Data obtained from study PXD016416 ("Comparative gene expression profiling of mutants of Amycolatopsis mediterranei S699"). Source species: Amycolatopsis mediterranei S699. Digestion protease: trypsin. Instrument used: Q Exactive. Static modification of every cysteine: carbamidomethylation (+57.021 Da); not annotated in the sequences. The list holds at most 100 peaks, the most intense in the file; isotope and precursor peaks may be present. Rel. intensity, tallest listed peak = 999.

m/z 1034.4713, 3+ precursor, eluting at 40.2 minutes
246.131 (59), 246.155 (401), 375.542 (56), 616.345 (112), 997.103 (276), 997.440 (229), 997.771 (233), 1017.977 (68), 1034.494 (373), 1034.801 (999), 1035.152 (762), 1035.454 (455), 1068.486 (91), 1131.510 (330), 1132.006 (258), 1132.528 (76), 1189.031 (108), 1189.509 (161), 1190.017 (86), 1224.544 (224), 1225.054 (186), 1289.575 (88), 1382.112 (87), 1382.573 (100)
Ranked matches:
* LPEGQEADGATSEASSSGWQRPEDAIADAR: 60%
* anything else: 40%
Peak identities: 246.155 y2, 616.345 y6, 1131.510 y22^2+, 1132.006 y22^2+ isotope, 1189.031 y23^2+, 1224.544 y24^2+, 1225.054 y24^2+ isotope